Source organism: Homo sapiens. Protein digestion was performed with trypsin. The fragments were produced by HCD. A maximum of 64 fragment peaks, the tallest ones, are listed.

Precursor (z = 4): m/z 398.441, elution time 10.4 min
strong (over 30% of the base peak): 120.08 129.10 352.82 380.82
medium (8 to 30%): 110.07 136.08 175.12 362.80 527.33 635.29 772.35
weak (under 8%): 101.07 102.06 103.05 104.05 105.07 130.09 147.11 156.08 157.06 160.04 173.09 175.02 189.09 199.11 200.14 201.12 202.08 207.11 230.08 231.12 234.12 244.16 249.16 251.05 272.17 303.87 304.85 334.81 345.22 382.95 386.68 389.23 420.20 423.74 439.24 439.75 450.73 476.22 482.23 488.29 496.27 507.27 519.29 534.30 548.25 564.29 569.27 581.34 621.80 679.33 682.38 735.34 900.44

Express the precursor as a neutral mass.
Subtract 1.00728 from the m/z and multiply the result by 4: 1589.735 Da.

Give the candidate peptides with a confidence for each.
  FSNDNIKHSQNMR	99%

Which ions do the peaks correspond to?
101.07: imm Q
104.05: imm M
110.07: imm H
120.08: imm F
175.12: y1
207.11: a2
386.68: y6++
420.20: y3
450.73: y7++
507.27: y8++
548.25: y4
564.29: y9++
621.80: y10++
635.29: y5
772.35: y6
900.44: y7

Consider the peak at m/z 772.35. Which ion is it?
m/z 772.35 is identified as y6, representing the last 6 residues (HSQNMR), charge 1+.

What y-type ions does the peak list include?
y1, y3, y4, y5, y6, y7, y8, y9 and y10.

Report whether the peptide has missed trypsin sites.
After K7; 1 in total.